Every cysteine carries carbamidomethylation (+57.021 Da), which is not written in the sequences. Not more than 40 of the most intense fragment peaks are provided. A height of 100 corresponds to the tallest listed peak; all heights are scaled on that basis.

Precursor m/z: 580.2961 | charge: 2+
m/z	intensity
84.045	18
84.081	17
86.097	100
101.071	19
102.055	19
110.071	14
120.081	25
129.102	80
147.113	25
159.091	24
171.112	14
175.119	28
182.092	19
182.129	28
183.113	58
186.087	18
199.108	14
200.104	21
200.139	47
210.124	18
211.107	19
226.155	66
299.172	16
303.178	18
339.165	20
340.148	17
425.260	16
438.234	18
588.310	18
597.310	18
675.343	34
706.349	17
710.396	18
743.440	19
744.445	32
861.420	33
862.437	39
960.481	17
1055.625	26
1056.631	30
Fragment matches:
84.05,immonium Q-NH3
86.10,immonium L/I
101.07,a1+
159.09,immonium W
175.12,y1+
182.09,b2-H2O+
200.10,b2+
299.17,b3+
303.18,y3+
588.31,y6+
675.34,y7+
861.42,y8+
960.48,y9+
Candidate: QAVWSGIDAGR [0.99]
Mods: none | Elemental formula: C50H78N16O16 | Calculated mass: 1158.5782 Da | Share of listed intensity explained: 33% | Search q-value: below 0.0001 | Species: Frankia alni | Precursor neutral mass: 1158.578 Da | Stretches of unproven order: Q1-A2, G6-D8, A9-G10

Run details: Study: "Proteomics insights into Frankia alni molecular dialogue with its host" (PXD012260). The sample under study is from Frankia alni ACN14a. The peptides result from digestion with trypsin. Data acquired on Q Exactive.